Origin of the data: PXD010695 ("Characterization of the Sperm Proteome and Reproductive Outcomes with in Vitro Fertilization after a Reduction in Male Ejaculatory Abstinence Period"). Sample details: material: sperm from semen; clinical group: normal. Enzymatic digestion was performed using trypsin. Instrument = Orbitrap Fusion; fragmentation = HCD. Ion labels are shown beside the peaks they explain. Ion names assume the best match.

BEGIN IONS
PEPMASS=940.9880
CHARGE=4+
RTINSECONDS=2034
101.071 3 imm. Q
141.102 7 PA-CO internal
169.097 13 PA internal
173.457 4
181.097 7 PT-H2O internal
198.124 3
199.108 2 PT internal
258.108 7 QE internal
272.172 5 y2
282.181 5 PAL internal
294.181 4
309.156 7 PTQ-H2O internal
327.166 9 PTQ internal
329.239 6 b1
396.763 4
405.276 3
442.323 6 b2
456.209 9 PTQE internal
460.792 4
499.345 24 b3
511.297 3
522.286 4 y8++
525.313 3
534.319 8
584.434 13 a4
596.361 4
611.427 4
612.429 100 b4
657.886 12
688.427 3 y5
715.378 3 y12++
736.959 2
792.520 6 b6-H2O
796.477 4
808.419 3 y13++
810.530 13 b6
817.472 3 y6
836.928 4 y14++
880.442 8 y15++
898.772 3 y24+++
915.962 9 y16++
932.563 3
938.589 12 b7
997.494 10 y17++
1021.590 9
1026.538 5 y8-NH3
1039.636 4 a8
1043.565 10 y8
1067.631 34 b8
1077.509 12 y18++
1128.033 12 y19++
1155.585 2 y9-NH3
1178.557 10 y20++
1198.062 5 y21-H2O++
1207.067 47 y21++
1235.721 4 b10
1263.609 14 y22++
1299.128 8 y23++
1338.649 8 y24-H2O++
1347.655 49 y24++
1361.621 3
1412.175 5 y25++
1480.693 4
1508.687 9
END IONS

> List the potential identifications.
[TMT6plex]-VLGLPTQEPALGTTC[Carbamidomethyl]YASGWGSIEPEEFLRPR
Probability correct: 99%
Next best: none